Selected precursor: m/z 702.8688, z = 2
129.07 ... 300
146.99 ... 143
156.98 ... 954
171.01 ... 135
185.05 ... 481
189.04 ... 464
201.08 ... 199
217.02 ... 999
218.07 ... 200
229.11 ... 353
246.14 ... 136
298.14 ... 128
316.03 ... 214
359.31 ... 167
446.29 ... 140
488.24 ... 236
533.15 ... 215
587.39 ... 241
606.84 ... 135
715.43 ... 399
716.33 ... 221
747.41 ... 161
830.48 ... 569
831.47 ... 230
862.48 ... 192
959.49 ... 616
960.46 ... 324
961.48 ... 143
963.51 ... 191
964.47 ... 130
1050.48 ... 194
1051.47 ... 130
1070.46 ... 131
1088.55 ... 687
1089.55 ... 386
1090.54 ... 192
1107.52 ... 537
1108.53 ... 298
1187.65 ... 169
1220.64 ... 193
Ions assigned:
a2: 156.98
b10: 959.49
y11: 1107.52
b2: 185.05
b10 13C: 960.46
y1-H2O: 129.07
y11 13C: 1108.53
y5: 533.15
y10: 1050.48
y12: 1220.64
y8: 862.48
y9: 963.51
y7: 747.41
y1: 146.99
y4: 446.29
y10 13C: 1051.47
y9 13C: 964.47
b3: 298.14
Shortlist:
* LALGSTDTLSNGQK [firm, 99%]
Modifications: none; Elemental formula: C58H101N17O23; Calculated mass: 1403.7256 Da; Cleavages seen: 9 of 13; Protein: PH and SEC7 domain-containing protein 1 (Psd, Q5DTT2); Location: 539-552; Precursor neutral mass: 1403.723 Da

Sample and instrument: The sample was sourced from Mus musculus. Sample details: strain: Swiss; material: brain synaptic membrane fraction; time: postnatal day 15. Proteins were digested with trypsin. Tandem mass spectra were obtained on Orbitrap Fusion by means of HCD fragmentation. The fragment scans are low resolution (about ±0.5 m/z).